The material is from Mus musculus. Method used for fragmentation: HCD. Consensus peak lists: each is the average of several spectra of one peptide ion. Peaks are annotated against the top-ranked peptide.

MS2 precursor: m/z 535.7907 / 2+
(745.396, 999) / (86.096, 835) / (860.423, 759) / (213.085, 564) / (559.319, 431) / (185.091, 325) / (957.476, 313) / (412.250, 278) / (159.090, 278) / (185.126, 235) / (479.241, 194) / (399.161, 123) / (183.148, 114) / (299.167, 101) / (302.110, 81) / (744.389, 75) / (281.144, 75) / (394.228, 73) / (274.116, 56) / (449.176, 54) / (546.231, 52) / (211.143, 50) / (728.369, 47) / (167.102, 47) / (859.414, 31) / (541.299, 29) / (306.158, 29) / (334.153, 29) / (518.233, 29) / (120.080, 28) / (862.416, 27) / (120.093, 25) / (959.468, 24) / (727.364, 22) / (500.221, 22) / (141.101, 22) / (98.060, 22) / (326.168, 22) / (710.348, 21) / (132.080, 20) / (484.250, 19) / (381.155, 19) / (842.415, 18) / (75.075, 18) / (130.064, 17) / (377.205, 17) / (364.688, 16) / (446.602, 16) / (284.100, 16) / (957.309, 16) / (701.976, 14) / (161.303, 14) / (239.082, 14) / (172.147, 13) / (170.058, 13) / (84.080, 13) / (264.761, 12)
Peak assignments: 559.319: y4 | 745.396: y5 +W | 860.423: y6 +D | 957.476: y7 +P | 479.241: y7++ | 211.143: b2 +LP | 326.168: b3 +D | 728.369: y5-NH3 | 364.688: y5-NH3++ | 842.415: y6-H2O | 183.148: a2 | 185.091: internal-PD-CO | 213.085: internal-PD | 274.116: internal-DW-CO | 302.110: internal-DW | 399.161: internal-PDW | 86.096: imm L/I | 159.090: imm W
Candidate peptides: {"LPDWLRDR": 0.95}
Mods: none
Molecular formula: C48H75N15O13
Calculated monoisotopic mass: 1069.5669 Da
Explained intensity: 77%
Bonds covered: 4 of 7
Species: Mus musculus
Order not fixed by the main ion series: L5-R8